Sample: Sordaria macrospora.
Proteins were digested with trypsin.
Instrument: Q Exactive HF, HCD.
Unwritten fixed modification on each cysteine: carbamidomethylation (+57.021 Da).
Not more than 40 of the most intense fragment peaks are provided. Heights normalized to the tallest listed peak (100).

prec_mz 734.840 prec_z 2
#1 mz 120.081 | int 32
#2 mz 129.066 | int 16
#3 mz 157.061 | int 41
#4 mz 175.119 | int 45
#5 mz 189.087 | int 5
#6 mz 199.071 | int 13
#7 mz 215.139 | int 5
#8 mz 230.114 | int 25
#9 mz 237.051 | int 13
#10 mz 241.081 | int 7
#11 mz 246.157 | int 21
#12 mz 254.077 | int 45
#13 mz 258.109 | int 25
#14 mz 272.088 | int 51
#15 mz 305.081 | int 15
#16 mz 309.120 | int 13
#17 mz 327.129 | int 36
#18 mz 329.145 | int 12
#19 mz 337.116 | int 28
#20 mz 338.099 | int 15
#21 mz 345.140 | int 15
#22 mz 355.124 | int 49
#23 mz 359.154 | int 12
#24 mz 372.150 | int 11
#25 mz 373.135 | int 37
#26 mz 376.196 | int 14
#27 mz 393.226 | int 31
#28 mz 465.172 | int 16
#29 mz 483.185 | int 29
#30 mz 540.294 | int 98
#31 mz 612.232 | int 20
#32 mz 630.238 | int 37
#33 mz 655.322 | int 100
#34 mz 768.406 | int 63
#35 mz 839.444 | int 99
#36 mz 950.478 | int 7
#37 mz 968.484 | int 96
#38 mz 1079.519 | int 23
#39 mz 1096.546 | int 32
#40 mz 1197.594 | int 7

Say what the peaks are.
y(1) (175.12) | y(2) (246.16) | y(3) (393.23) | y(4) (540.29) | y(5) (655.32) | y(6) (768.41) | y(7) (839.44) | y(8) (968.48) | y(9) (1096.55) | y(10) (1197.59) | b(1) (157.06) | b(2) (272.09) | b(3) (373.14) | b(5) (630.24) | y(3)-NH3 (376.20) | y(8)-H2O (950.48) | y(9)-NH3 (1079.52) | b(2)-H2O (254.08) | b(3)-H2O (355.12) | b(4)-H2O (483.19) | b(5)-H2O (612.23) | a(1) (129.07) | a(3) (345.14) | int(TQ) (230.11) | int(QE) (258.11) | int(QEA) (329.15) | immonium F (120.08)

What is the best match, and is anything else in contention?
(fo)-QDTQEAIDFFAR (90%)